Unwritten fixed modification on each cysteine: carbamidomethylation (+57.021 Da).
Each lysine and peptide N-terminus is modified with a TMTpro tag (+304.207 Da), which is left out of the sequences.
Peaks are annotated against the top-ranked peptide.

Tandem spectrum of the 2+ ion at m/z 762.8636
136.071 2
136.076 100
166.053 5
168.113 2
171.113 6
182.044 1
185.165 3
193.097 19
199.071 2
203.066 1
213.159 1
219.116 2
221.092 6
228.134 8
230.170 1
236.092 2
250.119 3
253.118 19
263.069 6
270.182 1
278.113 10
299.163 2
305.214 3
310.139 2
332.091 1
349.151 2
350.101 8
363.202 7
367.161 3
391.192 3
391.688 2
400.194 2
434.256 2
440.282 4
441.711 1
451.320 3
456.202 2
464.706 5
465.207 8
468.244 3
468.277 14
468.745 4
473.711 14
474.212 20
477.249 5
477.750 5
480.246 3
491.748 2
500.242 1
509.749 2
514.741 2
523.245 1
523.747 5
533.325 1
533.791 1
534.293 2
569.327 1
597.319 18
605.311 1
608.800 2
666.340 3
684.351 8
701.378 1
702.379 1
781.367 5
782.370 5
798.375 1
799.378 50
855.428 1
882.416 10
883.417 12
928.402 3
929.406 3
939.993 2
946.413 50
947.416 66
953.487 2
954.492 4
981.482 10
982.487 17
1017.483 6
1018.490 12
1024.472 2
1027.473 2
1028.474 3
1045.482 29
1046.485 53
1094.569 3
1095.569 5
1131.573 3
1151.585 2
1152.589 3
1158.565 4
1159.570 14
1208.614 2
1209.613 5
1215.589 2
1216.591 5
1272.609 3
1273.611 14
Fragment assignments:
- 253.118: y2 +YA
- 310.139: y3 +G
- 367.161: y4 +G
- 480.246: y5 +I
- 928.402: y9
- 468.277: b1 +Y
- 597.319: b2 +E
- 684.351: b3 +S
- 799.378: b4 +D
- 946.413: b5 +M(ox)
- 1045.482: b6 +V
- 1158.565: b7 +I
- 1215.589: b8 +G
- 1272.609: b9 +G
- 349.151: y4-H2O
- 666.340: b3-H2O
- 781.367: b4-H2O
- 882.416: b5-CH4SO
- 981.482: b6-CH4SO
- 1027.473: b6-H2O
- 1094.569: b7-CH4SO
- 1151.585: b8-CH4SO
- 1208.614: b9-CH4SO
- 440.282: a1
- 569.327: a2
- 1017.483: a6
- 171.113: IG internal
- 185.165: VI-CO internal
- 193.097: GY-CO internal
- 203.066: SD internal
- 213.159: VI internal
- 221.092: GY internal
- 228.134: IGG internal
- 263.069: DM(ox) internal
- 270.182: VIG internal
- 278.113: GGY internal
- 332.091: SDM(ox)-H2O internal
- 350.101: SDM(ox) internal
- 136.076: imm. Y
- 305.214: cleaved tag
Rank 1: YESDM(ox)VIGGYA, probability 99%
Theoretical neutral mass: 1523.7139 Da; Bond coverage: 9 of 10; Protein's organism: Mus musculus; Observed mass: 1523.713 Da; Termini: one end was not made by the enzyme

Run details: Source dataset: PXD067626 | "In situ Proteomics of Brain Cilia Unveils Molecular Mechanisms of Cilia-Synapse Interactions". Species: Mus musculus. Sample conditions: extract: streptavidin-enriched biotinylated proteins; fraction: fraction 2. enzyme=trypsin. These are HCD spectra.